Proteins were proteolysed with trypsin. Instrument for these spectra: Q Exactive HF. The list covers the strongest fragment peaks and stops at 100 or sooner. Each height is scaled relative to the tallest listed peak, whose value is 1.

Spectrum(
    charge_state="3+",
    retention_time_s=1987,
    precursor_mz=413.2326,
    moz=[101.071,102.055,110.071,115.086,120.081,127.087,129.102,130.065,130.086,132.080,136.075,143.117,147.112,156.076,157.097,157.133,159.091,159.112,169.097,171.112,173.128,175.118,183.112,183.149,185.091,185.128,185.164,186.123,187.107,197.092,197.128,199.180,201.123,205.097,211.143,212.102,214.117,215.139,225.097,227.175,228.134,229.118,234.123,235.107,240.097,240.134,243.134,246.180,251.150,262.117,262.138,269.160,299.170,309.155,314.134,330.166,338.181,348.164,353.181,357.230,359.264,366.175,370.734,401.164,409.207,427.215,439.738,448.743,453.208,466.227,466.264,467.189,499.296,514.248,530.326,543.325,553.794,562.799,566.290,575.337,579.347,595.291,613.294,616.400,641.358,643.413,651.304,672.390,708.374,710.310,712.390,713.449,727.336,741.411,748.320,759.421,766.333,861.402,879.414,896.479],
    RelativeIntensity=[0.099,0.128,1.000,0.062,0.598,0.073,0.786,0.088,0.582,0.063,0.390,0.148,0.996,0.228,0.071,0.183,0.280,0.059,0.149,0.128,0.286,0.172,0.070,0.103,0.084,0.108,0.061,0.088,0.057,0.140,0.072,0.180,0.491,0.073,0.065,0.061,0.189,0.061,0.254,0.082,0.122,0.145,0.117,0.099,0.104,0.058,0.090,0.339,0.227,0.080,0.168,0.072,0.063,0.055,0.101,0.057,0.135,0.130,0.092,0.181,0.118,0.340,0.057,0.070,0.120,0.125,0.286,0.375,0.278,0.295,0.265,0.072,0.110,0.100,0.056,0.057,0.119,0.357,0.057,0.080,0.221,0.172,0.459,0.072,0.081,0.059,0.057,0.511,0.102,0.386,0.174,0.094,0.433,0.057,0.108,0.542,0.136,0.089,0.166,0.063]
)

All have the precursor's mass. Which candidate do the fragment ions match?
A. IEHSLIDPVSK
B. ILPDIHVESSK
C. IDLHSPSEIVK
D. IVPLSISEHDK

Answer: C (IDLHSPSEIVK).

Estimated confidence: very strong, 99%
Annotation:
102.06 → immonium E
110.07 → immonium H
129.10 → y(1)-H2O
130.09 → y(1)-NH3
147.11 → y(1)
201.12 → a(2)
229.12 → b(2)
240.13 → b(4)++
246.18 → y(2)
314.13 → int. PSE
330.17 → int. SEI
338.18 → int. LHS
359.26 → y(3)
366.18 → int. DLH
401.16 → int. SPSE
427.22 → int. PSEI
439.74 → y(8)-H2O++
448.74 → y(8)++
453.21 → int. DLHS
553.79 → y(10)-H2O++
562.80 → y(10)++
566.29 → b(5)
575.34 → y(5)
672.39 → y(6)
741.41 → y(7)-H2O
759.42 → y(7)
861.40 → b(8)-H2O
879.41 → b(8)
896.48 → y(8)